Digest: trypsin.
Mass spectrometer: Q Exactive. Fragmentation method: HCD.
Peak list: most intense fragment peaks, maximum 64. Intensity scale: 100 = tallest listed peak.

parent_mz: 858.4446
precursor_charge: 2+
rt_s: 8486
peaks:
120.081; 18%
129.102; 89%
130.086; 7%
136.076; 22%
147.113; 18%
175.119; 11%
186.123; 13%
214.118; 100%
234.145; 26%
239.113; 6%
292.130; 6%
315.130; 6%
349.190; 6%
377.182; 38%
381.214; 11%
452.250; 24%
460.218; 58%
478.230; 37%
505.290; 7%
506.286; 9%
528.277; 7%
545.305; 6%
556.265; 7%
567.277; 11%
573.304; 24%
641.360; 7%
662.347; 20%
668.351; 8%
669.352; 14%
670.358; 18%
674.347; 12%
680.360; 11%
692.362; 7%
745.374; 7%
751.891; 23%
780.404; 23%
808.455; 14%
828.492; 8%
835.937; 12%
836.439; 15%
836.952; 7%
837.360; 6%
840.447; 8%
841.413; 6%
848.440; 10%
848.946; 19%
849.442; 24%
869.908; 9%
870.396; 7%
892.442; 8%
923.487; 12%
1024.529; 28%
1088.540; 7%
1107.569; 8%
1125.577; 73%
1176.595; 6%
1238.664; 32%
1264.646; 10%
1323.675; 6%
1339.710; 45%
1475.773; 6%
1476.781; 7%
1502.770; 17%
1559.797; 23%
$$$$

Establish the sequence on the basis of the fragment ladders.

The precursor appears at m/z 858.4446 with charge 2+; its neutral mass is 1714.875 Da.

Series: y; read from: C-terminus; start: water plus a proton (19.018):
y1 147.113: +128.095 = K
y2 234.145: +87.032 = S
y3 381.214: +147.069 = F
y4 452.250: +71.036 = A
y5 567.277: +115.027 = D
y6 680.360: +113.083 = L/I
y7 808.455: +128.095 = K
y8 923.487: +115.032 = D
y9 1024.529: +101.042 = T
y10 1125.577: +101.048 = T
y11 1238.664: +113.087 = L/I
y12 1339.710: +101.046 = T
y13 1502.770: +163.060 = Y
y14 1559.797: +57.027 = G
Interval from the last y ion to the full peptide (MH+): 156.08 = V with the terminal +57.02

b ions: N-terminus first, starting mass one proton (1.007):
b2 214.118: +213.111 = a gap (could be G + R, or N + V, in either order)
b3 377.182: +163.064 = Y
b4 478.230: +101.048 = T
b6 692.362: +214.132 = a gap (could be L/I + T, in either order)
b 1264.646: +572.284 = an unassigned stretch

Peptide matched to the spectrum: [+57.0215]-VGYTITTDKLDAFSK, computed mass 1714.878 Da. Caveat: nothing in these steps tells L from I.

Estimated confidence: 90%
Matched peaks: 147.113 y(1), 234.145 y(2), 381.214 y(3), 452.250 y(4), 567.277 y(5), 680.360 y(6), 808.455 y(7), 923.487 y(8), 1024.529 y(9), 1125.577 y(10), 1238.664 y(11), 1339.710 y(12), 670.358 y(12)²⁺, 1502.770 y(13), 751.891 y(13)²⁺, 1559.797 y(14), 780.404 y(14)²⁺, 214.118 b(2), 377.182 b(3), 478.230 b(4), 692.362 b(6), 1264.646 b(11), 130.086 y(1)-NH3, 662.347 y(6)-H2O, 1107.569 y(10)-H2O, 460.218 b(4)-H2O, 573.304 b(5)-H2O, 674.347 b(6)-H2O, 129.102 a(1), 186.123 a(2), 349.190 a(3), 849.442 parent-H2O²⁺, 120.081 F immonium, 136.076 Y immonium